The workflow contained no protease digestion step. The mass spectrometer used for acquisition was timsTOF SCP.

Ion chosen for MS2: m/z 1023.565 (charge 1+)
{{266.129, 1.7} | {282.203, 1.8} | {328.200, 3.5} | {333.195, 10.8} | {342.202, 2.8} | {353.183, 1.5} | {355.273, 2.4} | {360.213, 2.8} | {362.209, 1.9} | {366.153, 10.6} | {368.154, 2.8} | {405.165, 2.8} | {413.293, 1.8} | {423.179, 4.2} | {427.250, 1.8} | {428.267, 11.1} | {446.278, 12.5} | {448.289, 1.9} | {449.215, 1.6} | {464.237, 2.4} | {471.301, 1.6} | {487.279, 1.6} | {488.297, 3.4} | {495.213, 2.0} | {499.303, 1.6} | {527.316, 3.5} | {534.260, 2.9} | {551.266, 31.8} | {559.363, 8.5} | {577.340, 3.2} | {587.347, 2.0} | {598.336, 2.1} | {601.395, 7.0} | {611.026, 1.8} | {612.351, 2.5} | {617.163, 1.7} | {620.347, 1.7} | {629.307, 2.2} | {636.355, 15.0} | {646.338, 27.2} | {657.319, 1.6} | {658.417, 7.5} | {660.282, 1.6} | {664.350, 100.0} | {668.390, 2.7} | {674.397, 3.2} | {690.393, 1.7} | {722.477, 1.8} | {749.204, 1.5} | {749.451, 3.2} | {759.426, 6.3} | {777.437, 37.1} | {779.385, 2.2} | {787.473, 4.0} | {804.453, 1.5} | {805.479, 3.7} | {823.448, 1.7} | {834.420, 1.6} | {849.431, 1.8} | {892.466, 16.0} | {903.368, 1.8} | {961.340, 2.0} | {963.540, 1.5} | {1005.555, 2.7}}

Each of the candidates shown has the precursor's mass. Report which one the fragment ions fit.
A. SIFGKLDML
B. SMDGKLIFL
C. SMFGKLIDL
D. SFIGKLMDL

Answer: C
Counting the matched b and y ions gives 2 for A, 2 for B, 10 for C and 2 for D.

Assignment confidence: 0.99
Fragment assignments: internal-FGK 333.195 | y3-H2O 342.202 | internal-KLI 355.273 | y3 360.213 | b3 366.153 | b4-H2O 405.165 | b4 423.179 | internal-FGKL 446.278 | internal-MFGK 464.237 | b5 551.266 | y5 601.395 | a6 636.355 | b6-H2O 646.338 | y6 658.417 | b6 664.350 | a7 749.451 | b7-H2O 759.426 | b7 777.437 | y7-H2O 787.473 | y7 805.479 | b8 892.466 | parent-H2O 1005.555